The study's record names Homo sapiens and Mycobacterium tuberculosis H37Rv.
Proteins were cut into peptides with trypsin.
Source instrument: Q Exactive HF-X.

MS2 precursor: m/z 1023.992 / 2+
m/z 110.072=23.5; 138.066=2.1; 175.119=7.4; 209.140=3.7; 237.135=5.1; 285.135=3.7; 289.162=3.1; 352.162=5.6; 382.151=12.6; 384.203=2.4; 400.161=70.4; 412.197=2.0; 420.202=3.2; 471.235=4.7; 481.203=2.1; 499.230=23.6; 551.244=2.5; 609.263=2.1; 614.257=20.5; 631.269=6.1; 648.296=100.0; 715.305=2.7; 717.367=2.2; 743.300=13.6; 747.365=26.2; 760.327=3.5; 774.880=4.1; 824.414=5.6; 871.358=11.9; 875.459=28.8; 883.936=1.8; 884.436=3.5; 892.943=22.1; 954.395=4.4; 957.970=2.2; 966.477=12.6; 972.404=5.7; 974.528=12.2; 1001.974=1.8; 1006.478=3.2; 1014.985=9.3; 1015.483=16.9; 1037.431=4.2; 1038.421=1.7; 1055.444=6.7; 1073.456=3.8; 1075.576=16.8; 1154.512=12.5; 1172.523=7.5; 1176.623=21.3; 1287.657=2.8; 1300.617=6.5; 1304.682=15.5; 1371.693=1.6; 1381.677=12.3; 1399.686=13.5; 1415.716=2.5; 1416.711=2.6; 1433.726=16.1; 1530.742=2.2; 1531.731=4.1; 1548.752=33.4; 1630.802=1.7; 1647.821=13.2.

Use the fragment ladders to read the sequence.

Precursor neutral mass is 2045.969 Da (m/z 1023.992, charge state 2+).

y series, C-terminal end first, starting from the mass of water plus a proton (19.018):
y1 175.119: +156.101 = R
y2 289.162: +114.043 = N
y3 420.202: +131.040 = M
y4 551.244: +131.042 = M
y5 648.296: +97.052 = P
y6 747.365: +99.069 = V
y7 875.459: +128.094 = K
y8 974.528: +99.069 = V
y9 1075.576: +101.048 = T
y10 1176.623: +101.047 = T
y11 1304.682: +128.059 = Q
y12 1433.726: +129.044 = E
y13 1548.752: +115.026 = D
y14 1647.821: +99.069 = V
What remains between the final y ion and the whole peptide (MH+)? 399.16 = an open gap

b series | from N-terminus | start H+ (1.007):
b? 400.161: +399.154 = an open gap
b? 499.230: +99.069 = V
b? 614.257: +115.027 = D
b? 743.300: +129.043 = E
b? 871.358: +128.058 = Q
b? 972.404: +101.046 = T
b? 1073.456: +101.052 = T
b? 1172.523: +99.067 = V
b? 1300.617: +128.094 = K
b? 1399.686: +99.069 = V

These singly charged ions give only part of the sequence: [399.154]VDEQTTVKVPMMNR.

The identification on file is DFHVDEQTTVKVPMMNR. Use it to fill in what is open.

The gap of 399.154 is DFH, calculated 399.154.
The whole peptide comes to 2045.966 Da, against 2045.969 measured.

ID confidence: high
Peak assignments:
immonium H: 110.072
y1: 175.119
internal HV-28: 209.140
internal HV: 237.135
internal FH: 285.135
y2: 289.162
internal HVD: 352.162
b3-18: 382.151
internal FHV: 384.203
b3: 400.161
y3: 420.202
a4: 471.235
internal HVDE: 481.203
b4: 499.230
y4: 551.244
b5: 614.257
y5-17: 631.269
y5: 648.296
a6: 715.305
y12^2+: 717.367
b6: 743.300
y6: 747.365
y13^2+: 774.880
y14^2+: 824.414
b7: 871.358
y7: 875.459
y15-18^2+: 883.936
y15-17^2+: 884.436
y15^2+: 892.943
b8-18: 954.395
y16-17^2+: 957.970
y16^2+: 966.477
b8: 972.404
y8: 974.528
p-18^2+: 1014.985
p-17^2+: 1015.483
b9-18: 1055.444
b9: 1073.456
y9: 1075.576
b10-18: 1154.512
b10: 1172.523
y10: 1176.623
y11-17: 1287.657
b11: 1300.617
y11: 1304.682
a12: 1371.693
b12-18: 1381.677
b12: 1399.686
y12-18: 1415.716
y12-18 isotope: 1416.711
y12: 1433.726
y13-18: 1530.742
y13-17: 1531.731
y13: 1548.752
y14-17: 1630.802
y14: 1647.821